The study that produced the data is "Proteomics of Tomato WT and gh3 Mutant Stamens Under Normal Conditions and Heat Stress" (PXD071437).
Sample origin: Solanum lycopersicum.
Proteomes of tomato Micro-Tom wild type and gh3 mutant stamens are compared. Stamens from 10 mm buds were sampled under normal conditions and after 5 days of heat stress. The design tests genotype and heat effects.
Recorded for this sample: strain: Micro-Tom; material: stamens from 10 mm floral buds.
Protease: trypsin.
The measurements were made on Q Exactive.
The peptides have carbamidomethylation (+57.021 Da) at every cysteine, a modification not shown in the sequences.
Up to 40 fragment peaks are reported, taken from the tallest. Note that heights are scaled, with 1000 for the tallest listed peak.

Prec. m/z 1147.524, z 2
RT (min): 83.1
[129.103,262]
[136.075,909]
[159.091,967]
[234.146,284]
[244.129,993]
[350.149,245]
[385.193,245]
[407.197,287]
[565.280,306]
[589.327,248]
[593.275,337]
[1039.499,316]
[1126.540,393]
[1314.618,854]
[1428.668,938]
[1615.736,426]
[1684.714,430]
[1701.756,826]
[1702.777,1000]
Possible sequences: {"SGVYWSWNSTSSSFENQLSK": "90%"}
Mods: none
Molecular formula: C102H144N26O35
Share of listed intensity explained: 84%
Bonds covered: 9 of 19
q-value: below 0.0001
Measured neutral mass: 2293.033 Da
Explained peaks:
129.103: y1-H2O
136.075: imm. Y
159.091: imm. W
234.146: y2
244.129: b3
350.149: int. YW
407.197: b4
565.280: a5
589.327: y5
593.275: b5
1039.499: y9
1126.540: y10
1314.618: y12
1428.668: y13
1684.714: y15-NH3
1701.756: y15